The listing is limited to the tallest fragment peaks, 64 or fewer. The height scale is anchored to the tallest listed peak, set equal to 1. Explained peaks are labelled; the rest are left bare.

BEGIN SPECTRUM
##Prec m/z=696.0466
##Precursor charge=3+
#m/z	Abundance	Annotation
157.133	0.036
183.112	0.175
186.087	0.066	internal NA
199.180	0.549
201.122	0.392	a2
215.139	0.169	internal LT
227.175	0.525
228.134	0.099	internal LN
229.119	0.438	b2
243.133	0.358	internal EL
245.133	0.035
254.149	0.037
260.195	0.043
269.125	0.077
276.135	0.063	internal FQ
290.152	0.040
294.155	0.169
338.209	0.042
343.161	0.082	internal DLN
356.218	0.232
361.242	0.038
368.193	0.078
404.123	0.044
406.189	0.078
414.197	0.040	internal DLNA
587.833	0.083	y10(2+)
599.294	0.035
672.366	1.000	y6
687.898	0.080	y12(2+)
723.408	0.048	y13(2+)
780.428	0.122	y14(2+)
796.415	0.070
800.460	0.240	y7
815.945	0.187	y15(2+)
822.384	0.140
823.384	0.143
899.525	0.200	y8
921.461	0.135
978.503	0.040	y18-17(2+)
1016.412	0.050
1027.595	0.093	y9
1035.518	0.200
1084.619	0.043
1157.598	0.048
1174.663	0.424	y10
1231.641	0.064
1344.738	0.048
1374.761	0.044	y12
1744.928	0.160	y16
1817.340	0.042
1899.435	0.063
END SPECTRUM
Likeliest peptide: LDLNANATVFQVKPGELTR
Match probability: 99%
Error: -1.9 ppm; Backbone bonds with an ion: 11 of 18; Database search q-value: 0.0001; Species: Nitrososphaera viennensis; Neutral mass: 2085.118 Da

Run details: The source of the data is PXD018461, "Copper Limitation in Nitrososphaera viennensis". The sample material stems from Nitrososphaera viennensis EN76. Conditions of this sample: strain: EN76; material: cells; treatment: copper limitation (TETA chelator); time: 13 days; extract: TRIzol protein extract. Peptides were generated by digestion with trypsin. What were the spectra measured on? Q Exactive Plus. Where isotope peaks gave a fragment's charge, it was converted to its singly charged m/z.